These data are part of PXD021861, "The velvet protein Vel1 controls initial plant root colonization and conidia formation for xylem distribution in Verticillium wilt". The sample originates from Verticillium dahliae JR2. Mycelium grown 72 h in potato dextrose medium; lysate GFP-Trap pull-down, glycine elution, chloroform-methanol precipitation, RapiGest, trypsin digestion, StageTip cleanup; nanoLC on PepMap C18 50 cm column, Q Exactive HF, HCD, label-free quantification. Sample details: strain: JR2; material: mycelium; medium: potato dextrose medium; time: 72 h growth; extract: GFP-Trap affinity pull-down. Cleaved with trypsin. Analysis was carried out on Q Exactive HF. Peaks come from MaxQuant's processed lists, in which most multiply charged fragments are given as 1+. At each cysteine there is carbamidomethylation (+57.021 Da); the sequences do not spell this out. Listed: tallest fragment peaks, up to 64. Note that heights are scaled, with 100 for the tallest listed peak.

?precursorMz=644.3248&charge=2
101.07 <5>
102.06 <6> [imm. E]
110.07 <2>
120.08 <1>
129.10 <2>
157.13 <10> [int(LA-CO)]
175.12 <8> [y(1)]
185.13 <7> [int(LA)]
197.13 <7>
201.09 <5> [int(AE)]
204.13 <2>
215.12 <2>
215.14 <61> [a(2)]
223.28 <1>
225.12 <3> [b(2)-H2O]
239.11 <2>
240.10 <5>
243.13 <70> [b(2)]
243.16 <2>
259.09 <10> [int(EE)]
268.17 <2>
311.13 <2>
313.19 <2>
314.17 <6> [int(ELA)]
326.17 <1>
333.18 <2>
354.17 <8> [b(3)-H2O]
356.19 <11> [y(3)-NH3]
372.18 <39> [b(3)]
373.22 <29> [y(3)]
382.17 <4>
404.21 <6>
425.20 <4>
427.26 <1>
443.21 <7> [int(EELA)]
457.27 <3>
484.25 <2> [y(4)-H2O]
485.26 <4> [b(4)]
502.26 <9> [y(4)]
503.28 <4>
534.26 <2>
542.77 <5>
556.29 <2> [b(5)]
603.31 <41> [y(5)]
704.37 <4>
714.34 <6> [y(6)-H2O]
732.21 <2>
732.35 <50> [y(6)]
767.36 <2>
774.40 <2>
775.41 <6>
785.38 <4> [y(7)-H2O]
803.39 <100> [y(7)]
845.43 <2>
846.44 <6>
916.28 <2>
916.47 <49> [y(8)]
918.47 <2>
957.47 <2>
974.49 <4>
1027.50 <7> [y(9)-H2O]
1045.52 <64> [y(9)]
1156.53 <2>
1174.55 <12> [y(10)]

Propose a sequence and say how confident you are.
1. LEELAETEPTR, almost certain

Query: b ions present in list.
b2, b3, b4 and b5.

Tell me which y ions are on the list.
y1, y3, y4, y5, y6, y7, y8, y9 and y10.